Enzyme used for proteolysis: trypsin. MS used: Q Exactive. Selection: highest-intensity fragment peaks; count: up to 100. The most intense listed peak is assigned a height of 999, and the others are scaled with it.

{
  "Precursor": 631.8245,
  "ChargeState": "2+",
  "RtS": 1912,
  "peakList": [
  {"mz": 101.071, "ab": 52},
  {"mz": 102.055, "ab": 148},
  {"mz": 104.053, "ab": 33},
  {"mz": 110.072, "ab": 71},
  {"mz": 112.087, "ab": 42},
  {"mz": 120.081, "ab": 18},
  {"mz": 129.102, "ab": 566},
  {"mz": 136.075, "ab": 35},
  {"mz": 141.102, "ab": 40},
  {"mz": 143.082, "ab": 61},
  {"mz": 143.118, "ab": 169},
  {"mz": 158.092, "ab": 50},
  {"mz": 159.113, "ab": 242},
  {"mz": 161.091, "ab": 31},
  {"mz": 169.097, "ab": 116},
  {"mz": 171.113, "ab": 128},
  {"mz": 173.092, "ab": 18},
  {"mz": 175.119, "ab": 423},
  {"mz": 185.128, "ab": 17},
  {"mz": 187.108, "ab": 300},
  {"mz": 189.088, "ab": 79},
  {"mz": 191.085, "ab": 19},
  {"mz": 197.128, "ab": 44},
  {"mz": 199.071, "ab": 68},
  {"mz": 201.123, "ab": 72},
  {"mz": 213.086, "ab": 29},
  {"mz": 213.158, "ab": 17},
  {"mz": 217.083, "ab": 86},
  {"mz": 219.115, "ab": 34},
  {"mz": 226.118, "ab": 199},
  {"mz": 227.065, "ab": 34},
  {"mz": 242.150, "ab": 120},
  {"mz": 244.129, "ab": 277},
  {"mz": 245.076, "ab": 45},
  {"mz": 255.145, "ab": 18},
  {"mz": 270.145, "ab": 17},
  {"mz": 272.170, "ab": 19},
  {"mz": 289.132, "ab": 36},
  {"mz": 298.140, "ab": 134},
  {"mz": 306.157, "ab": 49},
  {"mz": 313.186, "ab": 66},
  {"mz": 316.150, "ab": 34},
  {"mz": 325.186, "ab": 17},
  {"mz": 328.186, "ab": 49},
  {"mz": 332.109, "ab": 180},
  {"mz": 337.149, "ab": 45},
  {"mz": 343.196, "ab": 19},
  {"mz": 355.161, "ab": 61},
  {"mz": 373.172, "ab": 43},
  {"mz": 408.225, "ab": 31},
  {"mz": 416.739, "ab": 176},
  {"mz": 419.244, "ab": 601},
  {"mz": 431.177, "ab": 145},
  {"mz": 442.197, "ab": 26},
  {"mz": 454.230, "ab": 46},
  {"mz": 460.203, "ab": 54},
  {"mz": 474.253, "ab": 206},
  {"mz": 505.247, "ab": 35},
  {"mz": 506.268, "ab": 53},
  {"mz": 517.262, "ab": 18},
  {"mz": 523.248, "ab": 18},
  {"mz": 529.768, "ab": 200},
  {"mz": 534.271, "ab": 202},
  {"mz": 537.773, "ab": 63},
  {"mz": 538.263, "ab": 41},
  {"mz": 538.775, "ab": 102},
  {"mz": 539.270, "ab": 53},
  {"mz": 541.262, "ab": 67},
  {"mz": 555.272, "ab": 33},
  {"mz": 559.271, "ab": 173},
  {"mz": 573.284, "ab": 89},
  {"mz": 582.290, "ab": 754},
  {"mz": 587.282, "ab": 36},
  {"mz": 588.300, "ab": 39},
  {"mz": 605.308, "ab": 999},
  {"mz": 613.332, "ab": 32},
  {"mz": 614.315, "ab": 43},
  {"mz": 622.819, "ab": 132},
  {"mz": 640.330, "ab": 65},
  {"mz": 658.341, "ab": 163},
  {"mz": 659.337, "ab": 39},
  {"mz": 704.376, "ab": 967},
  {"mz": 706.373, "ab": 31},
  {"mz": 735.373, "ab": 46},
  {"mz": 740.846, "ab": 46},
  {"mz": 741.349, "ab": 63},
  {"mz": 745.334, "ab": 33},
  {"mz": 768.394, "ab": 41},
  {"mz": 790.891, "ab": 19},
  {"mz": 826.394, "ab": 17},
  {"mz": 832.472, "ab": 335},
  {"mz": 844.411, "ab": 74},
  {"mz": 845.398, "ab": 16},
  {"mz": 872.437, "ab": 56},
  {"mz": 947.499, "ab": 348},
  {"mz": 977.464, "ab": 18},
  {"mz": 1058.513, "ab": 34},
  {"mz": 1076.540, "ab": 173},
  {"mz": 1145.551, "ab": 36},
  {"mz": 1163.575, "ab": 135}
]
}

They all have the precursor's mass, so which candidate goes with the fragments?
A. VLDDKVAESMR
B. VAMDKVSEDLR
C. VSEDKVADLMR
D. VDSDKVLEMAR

Result: C, VSEDKVADLMR.

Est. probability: 99%
Peak assignments:
- imm(E), 102.055
- imm(M), 104.053
- imm(R-17), 112.087
- int VA-28, 143.118
- y1-17, 158.092
- a2, 159.113
- b2-18, 169.097
- int VA, 171.113
- y1, 175.119
- b2, 187.108
- int SE-28, 189.088
- int SE-18, 199.071
- int SE, 217.083
- int ED-18, 227.065
- int DK, 244.129
- int ED, 245.076
- y2-17, 289.132
- b3-18, 298.140
- y2, 306.157
- b3, 316.150
- int SED, 332.109
- int DKV, 343.196
- int EDK-18, 355.161
- int EDK, 373.172
- y7-17^2, 408.225
- y7^2, 416.739
- y3, 419.244
- b4, 431.177
- int SEDK, 460.203
- y8^2, 474.253
- y9-18^2, 529.768
- y4, 534.271
- y9^2, 538.775
- b5-18, 541.262
- b5, 559.271
- y10-18^2, 573.284
- y10^2, 582.290
- y5, 605.308
- parent-18^2, 622.819
- b6-18, 640.330
- b6, 658.341
- y6, 704.376
- b8-18, 826.394
- y7, 832.472
- b8, 844.411
- y8, 947.499
- y9, 1076.540
- y10, 1163.575